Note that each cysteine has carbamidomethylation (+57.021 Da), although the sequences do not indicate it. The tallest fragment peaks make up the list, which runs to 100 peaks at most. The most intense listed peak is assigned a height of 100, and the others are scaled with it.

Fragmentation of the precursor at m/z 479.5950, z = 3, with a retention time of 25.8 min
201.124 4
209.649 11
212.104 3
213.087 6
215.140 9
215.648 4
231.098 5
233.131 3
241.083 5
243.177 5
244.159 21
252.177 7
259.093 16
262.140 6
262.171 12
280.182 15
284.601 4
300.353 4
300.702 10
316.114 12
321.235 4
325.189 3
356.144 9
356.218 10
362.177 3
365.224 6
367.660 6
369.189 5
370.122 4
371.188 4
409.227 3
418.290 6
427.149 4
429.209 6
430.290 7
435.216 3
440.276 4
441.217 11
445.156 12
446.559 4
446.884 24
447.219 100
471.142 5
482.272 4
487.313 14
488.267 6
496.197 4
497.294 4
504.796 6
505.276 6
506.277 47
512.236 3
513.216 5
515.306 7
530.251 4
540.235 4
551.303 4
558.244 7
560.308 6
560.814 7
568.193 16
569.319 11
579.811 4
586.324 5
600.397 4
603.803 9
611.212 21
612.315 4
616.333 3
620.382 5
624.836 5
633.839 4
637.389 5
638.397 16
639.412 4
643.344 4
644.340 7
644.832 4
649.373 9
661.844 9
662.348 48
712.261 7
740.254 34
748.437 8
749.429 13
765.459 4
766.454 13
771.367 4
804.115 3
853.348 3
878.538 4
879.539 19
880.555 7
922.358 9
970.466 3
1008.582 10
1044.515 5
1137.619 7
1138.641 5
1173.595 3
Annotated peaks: 280.18 is y2+ +EK(+4), 409.23 is y3+ +E, 506.28 is y4+ +P, 638.40 is y5+ +K(+4), 766.45 is y6+ +Q, 879.54 is y7+ +I, 440.28 is y7++, 1008.58 is y8+ +E, 504.80 is y8++, 1137.62 is y9+ +E, 569.32 is y9++, 633.84 is y10++ +E, 662.35 is y11++ +G, 558.24 is b5+, 262.17 is y2-H2O+, 488.27 is y4-H2O+, 620.38 is y5-H2O+, 748.44 is y6-H2O+, 749.43 is y6-NH3+, 560.31 is y9-H2O++, 624.84 is y10-H2O++, 540.24 is b5-H2O+, 316.11 is int(GEE), 356.14 is int(PEE), 445.16 is int(GEEE), 560.81 is y9-H2O++ isotope
Top candidate: IGEEEIQK(+4)PEEK(+4)
Confidence in the match: firm, 99%
Theoretical neutral mass: 1435.7646 Da
Error: -1.0 ppm
Intensity explained: 34%
Backbone bonds with an ion: 10 of 11
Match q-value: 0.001
Species: Homo sapiens

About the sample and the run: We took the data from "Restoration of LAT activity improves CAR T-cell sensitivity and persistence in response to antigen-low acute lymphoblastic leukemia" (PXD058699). Organism of origin: Homo sapiens. Recorded for this sample: strain: Jurkat (CD22BBz CAR clone) co-incubated with NALM6; material: cells; time: 15 min co-incubation; extract: phosphopeptides (TiO2 and Fe-NTA enrichment); fraction: high pH fraction 6. Enzyme: trypsin. Spectra were acquired by HCD fragmentation; the instrument was Q Exactive HF-X.